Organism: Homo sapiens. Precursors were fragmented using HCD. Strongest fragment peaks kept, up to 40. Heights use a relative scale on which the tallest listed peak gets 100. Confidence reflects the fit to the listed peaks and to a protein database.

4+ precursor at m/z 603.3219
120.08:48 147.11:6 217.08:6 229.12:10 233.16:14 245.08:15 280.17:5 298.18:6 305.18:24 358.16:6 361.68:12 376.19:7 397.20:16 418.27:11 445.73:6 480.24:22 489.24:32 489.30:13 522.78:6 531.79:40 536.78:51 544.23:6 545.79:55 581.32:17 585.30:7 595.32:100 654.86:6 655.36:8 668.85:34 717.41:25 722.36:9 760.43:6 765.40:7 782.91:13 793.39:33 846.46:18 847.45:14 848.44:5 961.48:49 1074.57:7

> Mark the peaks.
y1 +K 147.11 | y3 +GT 305.18 | y4 +I 418.27 | y5 +A 489.30 | y7 +ID 717.41 | y8 +E 846.46 | y9 +D 961.48 | y10 +I 1074.57 | b5 585.30 | b6 +H 722.36 | b6 2+ 361.68 | b7 +A 793.39 | b7 2+ 397.20 | b8 2+ +P 445.73 | b9 2+ +S 489.24 | b10 2+ +I 545.79 | b11 2+ +V 595.32 | b12 2+ +F 668.85 | b14 2+ +ID 782.91 | b2-NH3 2+ 120.08 | b9-H2O 2+ 480.24 | b10-H2O 2+ 536.78 | a7 765.40 | internal-DE-CO 217.08 | internal-ID 229.12 | internal-DE 245.08 | internal-PSI-H2O 280.17 | internal-PSI 298.18 | internal-IDE 358.16 | internal-FID 376.19

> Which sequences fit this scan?
RVAEEHAPSIVFIDEIDAIGTK - high

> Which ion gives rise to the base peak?
The peak at m/z 595.32 comes from b11 2+, that is, the first 11 residues (RVAEEHAPSIV), charge 2+.

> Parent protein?
26S proteasome regulatory subunit 4 (PSMC1, P62191), residues 272 to 293.

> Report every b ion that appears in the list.
b5, b6, b7, b8, b9, b10, b11, b12 and b14.

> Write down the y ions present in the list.
y1, y3, y4, y5, y7, y8, y9 and y10.